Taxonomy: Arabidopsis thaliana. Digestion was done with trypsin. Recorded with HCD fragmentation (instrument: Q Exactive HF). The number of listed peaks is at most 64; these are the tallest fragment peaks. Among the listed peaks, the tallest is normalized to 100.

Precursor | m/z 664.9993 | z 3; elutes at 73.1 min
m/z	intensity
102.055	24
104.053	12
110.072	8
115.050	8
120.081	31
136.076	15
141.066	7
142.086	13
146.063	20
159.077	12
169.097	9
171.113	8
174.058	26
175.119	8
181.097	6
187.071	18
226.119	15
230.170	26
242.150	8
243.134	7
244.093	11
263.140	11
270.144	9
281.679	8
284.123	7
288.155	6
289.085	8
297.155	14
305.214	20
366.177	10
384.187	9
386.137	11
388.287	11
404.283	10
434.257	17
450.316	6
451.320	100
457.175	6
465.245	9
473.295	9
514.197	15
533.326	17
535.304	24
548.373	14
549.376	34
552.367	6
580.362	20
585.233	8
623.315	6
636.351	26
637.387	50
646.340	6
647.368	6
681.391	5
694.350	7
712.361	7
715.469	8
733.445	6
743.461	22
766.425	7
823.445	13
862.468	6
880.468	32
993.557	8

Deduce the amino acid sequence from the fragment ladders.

With a charge of 3+, the precursor at m/z 664.9993 amounts to 1991.976 Da as a neutral molecule.

y ladder as read from the C-terminus, with water plus a proton (19.018) as the base:
y1 451.320: +432.302 = K(+304.21)
y2 580.362: +129.042 = E
y3 637.387: +57.025 = G
y4 766.425: +129.038 = E
y5 823.445: +57.020 = G
y6 880.468: +57.023 = G
y7 993.557: +113.089 = L/I
Delta (MH+ - last y): 999.43 = a gap that this step does not resolve

The b-ion series, read from the N-terminus, with a start of 1.007 (one proton):
b1 174.058: +173.051 = M with the terminal +42.01
b2 289.085: +115.027 = D
b3 386.137: +97.052 = P
b4 457.175: +71.038 = A
b5 514.197: +57.022 = G
b6 585.233: +71.036 = A

b 585.233 plus y 993.557 differs from the neutral mass plus two protons by 415.20 = a gap that this step does not resolve

Sequence with mass gaps: (ac)-MDPAGA[415.20]LGGEGEK(tmtpro). Read L as L or I.

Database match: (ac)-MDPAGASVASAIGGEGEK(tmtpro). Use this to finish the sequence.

- SVASA: calculated 415.207, observed 415.20
Peptide mass: 1991.979 Da (calculated).

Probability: 0.99
Explained peaks:
- 451.320: y1
- 580.362: y2
- 637.387: y3
- 766.425: y4
- 823.445: y5
- 880.468: y6
- 993.557: y7
- 174.058: b1
- 289.085: b2
- 386.137: b3
- 457.175: b4
- 514.197: b5
- 585.233: b6
- 281.679: y2-H2O²⁺
- 146.063: a1
- 226.119: int PAG
- 242.150: int AIG
- 244.093: int GGE
- 284.123: int DPA
- 297.155: int PAGA
- 384.187: int PAGAS
- 102.055: immonium E
- 104.053: immonium M
- 305.214: intact tag